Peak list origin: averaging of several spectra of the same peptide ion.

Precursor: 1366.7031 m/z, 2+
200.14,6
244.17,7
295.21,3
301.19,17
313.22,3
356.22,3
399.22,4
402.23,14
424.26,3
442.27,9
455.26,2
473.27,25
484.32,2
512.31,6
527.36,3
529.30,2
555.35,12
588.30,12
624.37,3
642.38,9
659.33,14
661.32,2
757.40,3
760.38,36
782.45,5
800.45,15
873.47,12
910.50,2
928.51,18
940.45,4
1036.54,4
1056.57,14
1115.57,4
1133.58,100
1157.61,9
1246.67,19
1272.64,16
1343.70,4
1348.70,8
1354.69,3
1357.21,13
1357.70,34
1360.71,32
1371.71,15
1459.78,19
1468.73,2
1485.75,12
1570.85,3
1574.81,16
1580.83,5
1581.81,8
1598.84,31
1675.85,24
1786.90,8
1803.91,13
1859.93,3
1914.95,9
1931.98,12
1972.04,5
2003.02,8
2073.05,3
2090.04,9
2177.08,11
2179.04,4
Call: AKIELSSAQQTDVN[Deamidated]LPYITADATGPK (confidence 99%)
Mods: deamidation on N14
Molecular formula: C119H194N30O43
Monoisotopic mass: 2731.3916 Da
Explained intensity: 66%
From protein: Chaperone protein DnaK (dnaK, P0A6Y8)
Position in protein: 269-294
Ion assignments:
- y2 +PK, 244.17
- y3 +G, 301.19
- y4 +T, 402.23
- y5 +A, 473.27
- y6 +D, 588.30
- y7 +A, 659.33
- y8 +T, 760.38
- y9 +I, 873.47
- y10 +Y, 1036.54
- y11 +P, 1133.58
- y12 +L, 1246.67
- b2 +AK, 200.14
- b3 +I, 313.22
- b4 +E, 442.27
- b5 +L, 555.35
- b6 +S, 642.38
- b8 +SA, 800.45
- b9 +Q, 928.51
- b10 +Q, 1056.57
- b11 +T, 1157.61
- b12 +D, 1272.64
- b13 +V, 1371.71
- b17, 1859.93
- y5-H2O, 455.26
- y11-H2O, 1115.57
- y17-H2O, 1786.90
- y18-H2O, 1914.95
- b3-H2O, 295.21
- b4-H2O, 424.26
- b6-H2O, 624.37
- b9-H2O, 910.50
- b13-NH3, 1354.69
- b14-H2O, 1468.73
- b15-H2O, 1581.81
- a5, 527.36
- a13, 1343.70
- precursor-H2O++, 1357.70
- internal IEL, 356.22
- internal KIEL, 484.32
- internal PYITAD, 661.32

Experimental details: Species sampled: Escherichia coli. Dissociation method: HCD.